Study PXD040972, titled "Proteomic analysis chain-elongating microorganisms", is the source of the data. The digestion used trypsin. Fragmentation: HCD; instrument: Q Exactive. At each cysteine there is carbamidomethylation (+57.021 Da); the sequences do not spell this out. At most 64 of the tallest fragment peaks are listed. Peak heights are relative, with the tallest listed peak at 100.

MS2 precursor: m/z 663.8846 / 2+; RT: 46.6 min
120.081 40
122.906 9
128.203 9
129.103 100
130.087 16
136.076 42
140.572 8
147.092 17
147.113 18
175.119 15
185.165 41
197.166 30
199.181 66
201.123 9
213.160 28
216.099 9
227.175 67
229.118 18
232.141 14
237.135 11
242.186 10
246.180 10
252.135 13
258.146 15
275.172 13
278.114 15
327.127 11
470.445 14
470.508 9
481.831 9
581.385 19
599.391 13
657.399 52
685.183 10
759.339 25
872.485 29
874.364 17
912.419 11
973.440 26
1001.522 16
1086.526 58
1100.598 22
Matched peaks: y(1)-H2O = 129.103; y(1)-NH3 = 130.087; y(1) = 147.113; a(2) = 199.181; b(2) = 227.175; y(2)-NH3 = 258.146; y(2) = 275.172; y(6) = 657.399; y(8) = 872.485; y(9) = 1001.522; y(10) = 1100.598
Leading candidate: LLVESQPATIQK, very strong, 99%
Modifications: none | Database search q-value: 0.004 | Order taken from the database: S5-Q6, P7-I10